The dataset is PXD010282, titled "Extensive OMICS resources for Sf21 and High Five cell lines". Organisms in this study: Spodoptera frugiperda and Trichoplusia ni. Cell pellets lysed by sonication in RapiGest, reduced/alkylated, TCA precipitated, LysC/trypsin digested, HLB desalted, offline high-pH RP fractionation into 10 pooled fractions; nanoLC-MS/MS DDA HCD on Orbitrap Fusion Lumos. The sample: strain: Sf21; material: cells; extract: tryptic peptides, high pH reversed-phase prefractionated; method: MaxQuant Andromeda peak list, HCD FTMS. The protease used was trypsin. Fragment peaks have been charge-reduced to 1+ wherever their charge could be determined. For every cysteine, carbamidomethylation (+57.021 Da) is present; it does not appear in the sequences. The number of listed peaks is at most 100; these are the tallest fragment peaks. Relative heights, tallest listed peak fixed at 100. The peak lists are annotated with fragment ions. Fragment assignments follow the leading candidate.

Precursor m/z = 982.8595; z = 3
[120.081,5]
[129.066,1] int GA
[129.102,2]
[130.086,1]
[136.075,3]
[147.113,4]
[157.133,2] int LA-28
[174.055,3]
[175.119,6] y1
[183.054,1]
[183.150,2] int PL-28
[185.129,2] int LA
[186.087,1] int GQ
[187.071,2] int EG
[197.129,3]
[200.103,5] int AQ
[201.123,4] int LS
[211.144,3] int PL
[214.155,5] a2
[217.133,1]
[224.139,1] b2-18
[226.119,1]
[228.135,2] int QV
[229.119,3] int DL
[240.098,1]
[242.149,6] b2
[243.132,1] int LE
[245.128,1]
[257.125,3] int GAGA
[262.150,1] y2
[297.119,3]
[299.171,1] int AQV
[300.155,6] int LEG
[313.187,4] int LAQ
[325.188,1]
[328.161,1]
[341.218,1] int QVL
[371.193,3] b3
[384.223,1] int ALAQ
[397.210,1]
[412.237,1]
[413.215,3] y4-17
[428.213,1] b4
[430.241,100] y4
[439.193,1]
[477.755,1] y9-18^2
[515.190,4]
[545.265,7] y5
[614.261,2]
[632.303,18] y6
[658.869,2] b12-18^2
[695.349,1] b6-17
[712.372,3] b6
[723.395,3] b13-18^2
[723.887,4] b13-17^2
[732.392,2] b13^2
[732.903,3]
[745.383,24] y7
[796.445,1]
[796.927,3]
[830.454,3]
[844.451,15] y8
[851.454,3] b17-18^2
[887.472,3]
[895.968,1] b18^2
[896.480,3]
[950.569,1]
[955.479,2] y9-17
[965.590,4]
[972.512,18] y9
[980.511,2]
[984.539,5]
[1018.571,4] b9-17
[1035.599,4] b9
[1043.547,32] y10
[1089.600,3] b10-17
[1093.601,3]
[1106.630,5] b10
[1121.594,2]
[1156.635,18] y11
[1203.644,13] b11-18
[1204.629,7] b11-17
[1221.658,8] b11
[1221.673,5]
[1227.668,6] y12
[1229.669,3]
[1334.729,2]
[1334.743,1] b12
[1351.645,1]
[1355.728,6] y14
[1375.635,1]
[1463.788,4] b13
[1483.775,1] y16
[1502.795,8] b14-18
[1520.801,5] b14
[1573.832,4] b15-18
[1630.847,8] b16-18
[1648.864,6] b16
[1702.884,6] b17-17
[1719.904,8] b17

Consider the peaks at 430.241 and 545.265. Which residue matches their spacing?
The spacing comes out at 115.024. That corresponds to aspartate (D), residue mass 115.027.

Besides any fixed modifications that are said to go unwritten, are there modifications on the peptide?
No, nothing to report.

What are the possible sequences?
{"QLEGQRPLLADLEGAGAALAQVLSDPASR": 0.99}

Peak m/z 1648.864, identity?
At m/z 1648.864 the ion is b16, which denotes the first 16 residues (QLEGQRPLLADLEGAG), charge 1+.

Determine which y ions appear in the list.
y1, y2, y4, y5, y6, y7, y8, y9, y10, y11, y12, y14 and y16.